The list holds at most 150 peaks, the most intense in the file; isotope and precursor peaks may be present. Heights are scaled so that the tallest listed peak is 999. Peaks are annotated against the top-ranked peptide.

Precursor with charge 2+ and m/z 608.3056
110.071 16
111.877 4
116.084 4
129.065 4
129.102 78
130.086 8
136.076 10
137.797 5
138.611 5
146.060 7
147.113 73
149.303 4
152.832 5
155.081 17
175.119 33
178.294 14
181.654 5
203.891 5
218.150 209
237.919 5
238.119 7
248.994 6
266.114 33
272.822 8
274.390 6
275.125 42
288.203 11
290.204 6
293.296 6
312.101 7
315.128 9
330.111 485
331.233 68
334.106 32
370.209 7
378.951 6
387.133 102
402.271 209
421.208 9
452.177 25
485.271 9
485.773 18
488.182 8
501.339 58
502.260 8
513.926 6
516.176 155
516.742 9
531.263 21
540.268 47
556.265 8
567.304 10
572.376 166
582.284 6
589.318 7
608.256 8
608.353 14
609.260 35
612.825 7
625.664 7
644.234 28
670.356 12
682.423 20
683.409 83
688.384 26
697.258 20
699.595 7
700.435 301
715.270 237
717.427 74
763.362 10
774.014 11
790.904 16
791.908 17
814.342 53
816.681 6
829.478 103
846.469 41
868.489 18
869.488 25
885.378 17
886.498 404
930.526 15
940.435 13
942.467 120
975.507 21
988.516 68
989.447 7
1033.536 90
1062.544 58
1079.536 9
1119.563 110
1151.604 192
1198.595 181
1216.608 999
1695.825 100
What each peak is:
147.11  y1
218.15  y2
331.23  y3
402.27  y4
501.34  y5
572.38  y6
700.44  y7
829.48  y8
886.50  y9
1033.54  y10
330.11  b3
387.13  b4
516.18  b5
644.23  b6
715.27  b7
814.34  b8
885.38  b9
129.10  y1-H2O
130.09  y1-NH3
683.41  y7-NH3
868.49  y9-H2O
266.11  b3-CH4SO
312.10  b3-H2O
452.18  b5-CH4SO
697.26  b7-H2O
155.08  a2
488.18  a5
315.13  GEQ internal
334.11  M(+15.99)GE internal
370.21  QAVA internal
Candidate: (-17.03)-QAM(+15.99)GEQAVALAK (99%)
PTMs: cyclisation to pyroglutamate on the N-terminus and oxidation on M3
Formula: C51H86N14O18S
Monoisotopic mass: 1214.5965 Da
Cleavages seen: 10 of 11
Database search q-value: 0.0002
Protein: Propionyl-CoA carboxylase alpha chain, mitochondrial (Pcca, Q91ZA3)
Order not shown by the fragments: Q1-A2

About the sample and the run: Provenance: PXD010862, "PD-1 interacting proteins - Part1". Biological source: Mus musculus. The study identifies proteins interacting with the coinhibitory receptor PD-1 in primary mouse CD4+ effector T cells by affinity purification of endogenously Twin-Strep-tagged PD-1 followed by mass spectrometry. Cells from PD-1-OST knock-in mice and from wild-type control mice were left unstimulated or treated with pervanadate for 2, 5 or 15 min, in three independent biological replicates. Conditions of this sample: material: CD4+ effector T cells; extract: Strep-Tactin affinity purification of PD-1 complexes. Protease for the digest: trypsin. The mass spectrometer used for acquisition was Orbitrap Fusion Lumos. Note that fragments of known charge are reported as if singly charged.